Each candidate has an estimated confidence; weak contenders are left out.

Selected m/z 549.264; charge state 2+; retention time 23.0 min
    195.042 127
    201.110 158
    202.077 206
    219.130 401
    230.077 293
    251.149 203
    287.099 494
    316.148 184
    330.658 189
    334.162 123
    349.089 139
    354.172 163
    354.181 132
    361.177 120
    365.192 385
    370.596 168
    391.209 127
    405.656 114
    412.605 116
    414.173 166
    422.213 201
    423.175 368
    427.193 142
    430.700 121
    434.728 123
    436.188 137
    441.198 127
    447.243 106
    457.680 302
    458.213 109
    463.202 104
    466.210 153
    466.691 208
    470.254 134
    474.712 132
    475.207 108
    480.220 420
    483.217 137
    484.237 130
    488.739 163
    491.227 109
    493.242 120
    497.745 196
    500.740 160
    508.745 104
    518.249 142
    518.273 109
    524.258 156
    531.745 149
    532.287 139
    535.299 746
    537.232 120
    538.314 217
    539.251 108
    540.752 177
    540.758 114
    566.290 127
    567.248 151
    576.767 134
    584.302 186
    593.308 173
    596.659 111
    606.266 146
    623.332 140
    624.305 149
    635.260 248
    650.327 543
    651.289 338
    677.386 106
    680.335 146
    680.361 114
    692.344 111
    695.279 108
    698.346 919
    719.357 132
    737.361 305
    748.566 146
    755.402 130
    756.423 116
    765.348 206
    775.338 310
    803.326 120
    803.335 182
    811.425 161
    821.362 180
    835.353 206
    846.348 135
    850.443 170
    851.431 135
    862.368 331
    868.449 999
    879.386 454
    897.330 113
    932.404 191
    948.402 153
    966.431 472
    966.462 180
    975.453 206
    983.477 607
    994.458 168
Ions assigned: y(2) at 219.130 | y(3) at 334.162 | y(4) at 447.243 | y(5) at 584.302 | y(6) at 698.346 | y(7) at 811.425 | y(8) at 868.449 | y(8)++ at 434.728 | y(9) at 983.477 | b(2) at 230.077 | b(3) at 287.099 | b(6) at 651.289 | b(8) at 879.386 | b(9) at 966.431 | y(3)-H2O at 316.148 | y(5)-H2O at 566.290 | y(6)-H2O at 680.335 | y(8)-H2O at 850.443 | y(8)-NH3 at 851.431 | y(9)-NH3 at 966.462 | b(8)-NH3 at 862.368 | b(9)-H2O at 948.402 | b(9)-H2O++ at 474.712 | b(9)-NH3++ at 475.207 | precursor-NH3++ at 540.752 | int LNH at 365.192 | int GLNH at 422.213 | int NHLD at 480.220
Call: NDGLNHLDSL
Confidence: 99%
Chemical formula: C45H72N14O18 | Observed mass: 1096.513 Da

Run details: Species of origin: Mus musculus. Experimental condition: material: plasma; extract: endogenous peptide extract. The peptides were analyzed without enzymatic digestion. The mass spectrometer used for acquisition was timsTOF HT.